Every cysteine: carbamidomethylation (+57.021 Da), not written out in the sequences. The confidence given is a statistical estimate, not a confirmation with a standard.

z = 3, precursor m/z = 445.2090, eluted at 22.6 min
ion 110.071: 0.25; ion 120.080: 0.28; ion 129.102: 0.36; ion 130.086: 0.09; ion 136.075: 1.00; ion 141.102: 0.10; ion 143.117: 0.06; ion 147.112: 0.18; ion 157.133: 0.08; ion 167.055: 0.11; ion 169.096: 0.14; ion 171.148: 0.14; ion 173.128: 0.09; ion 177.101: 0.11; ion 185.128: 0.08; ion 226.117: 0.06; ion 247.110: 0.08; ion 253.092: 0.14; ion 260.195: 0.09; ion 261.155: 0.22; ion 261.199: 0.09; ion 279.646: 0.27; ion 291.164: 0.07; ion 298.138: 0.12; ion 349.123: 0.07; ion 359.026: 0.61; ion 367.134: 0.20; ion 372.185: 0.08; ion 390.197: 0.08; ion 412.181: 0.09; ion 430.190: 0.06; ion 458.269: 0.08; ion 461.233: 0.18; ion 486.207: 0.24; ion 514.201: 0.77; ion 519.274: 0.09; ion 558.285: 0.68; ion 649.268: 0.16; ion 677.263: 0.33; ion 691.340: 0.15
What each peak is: 110.071 (imm(H)) | 120.080 (imm(F)) | 129.102 (y1-H2O) | 130.086 (y1-NH3) | 136.075 (imm(Y)) | 141.102 (int(PA-CO)) | 147.112 (y1) | 169.096 (int(PA)) | 253.092 (b2) | 261.155 (y2) | 279.646 (y5(2+)) | 298.138 (int(PAE)) | 349.123 (b3-H2O) | 367.134 (b3) | 372.185 (y3-H2O) | 390.197 (y3) | 412.181 (int(PAEN)) | 461.233 (y4) | 486.207 (a4) | 514.201 (b4) | 558.285 (y5) | 649.268 (a5) | 677.263 (b5)
Putative peptide: HDNFYVPAENK, 99%
Chemical formula: C60H84N16O19 | Calculated monoisotopic mass: 1332.6099 Da | Precursor error: -3.5 ppm | Cleavages seen: 9 of 10 | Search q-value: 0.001 | Measured neutral mass: 1332.605 Da | Order not shown by the fragments: H1-D2

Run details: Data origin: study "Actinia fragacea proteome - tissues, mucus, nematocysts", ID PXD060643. Sample source (organism): Actinia fragacea. Conditions of this sample: extract: SDT buffer protein extract, trypsin digest. Digested with trypsin. The instrument in this experiment was Q Exactive HF; ions were fragmented by HCD.